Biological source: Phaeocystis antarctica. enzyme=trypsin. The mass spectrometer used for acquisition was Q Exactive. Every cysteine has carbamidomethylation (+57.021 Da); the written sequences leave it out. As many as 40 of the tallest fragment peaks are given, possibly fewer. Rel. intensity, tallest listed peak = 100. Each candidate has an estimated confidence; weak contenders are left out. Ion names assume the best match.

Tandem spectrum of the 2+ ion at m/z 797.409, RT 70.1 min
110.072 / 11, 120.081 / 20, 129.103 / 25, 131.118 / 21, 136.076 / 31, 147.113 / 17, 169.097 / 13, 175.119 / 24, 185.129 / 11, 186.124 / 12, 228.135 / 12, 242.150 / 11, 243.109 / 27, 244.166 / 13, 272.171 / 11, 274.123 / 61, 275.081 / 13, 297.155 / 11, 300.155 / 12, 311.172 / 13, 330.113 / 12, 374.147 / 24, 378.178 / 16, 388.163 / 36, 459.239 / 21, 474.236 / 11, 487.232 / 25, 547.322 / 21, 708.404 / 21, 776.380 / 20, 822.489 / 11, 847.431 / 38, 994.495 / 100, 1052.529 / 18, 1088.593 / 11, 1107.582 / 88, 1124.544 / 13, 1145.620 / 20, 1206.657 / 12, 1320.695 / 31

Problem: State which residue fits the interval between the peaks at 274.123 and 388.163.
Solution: The residue matching the gap of 114.040 is asparagine (N), residue mass 114.043.

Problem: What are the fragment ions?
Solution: y1 175.119 | y5 547.322 | y7 776.380 | y8 847.431 | y9 994.495 | y10 1107.582 | y11 1206.657 | y12 1320.695 | b2 274.123 | b3 388.163 | b4 487.232 | a4 459.239 | internal CN 275.081 | internal CNV 374.147 | imm(F) 120.081

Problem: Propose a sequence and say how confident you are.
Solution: LCNVIFANDITGTR
Reliability: 0.99

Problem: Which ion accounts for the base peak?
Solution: m/z 994.495, ion y9, the last 9 residues (FANDITGTR), charge 1+.

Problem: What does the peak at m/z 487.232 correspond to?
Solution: m/z 487.232 is due to b4, that is, the first 4 residues (LCNV), charge 1+.

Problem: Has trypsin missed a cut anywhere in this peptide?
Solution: There are none.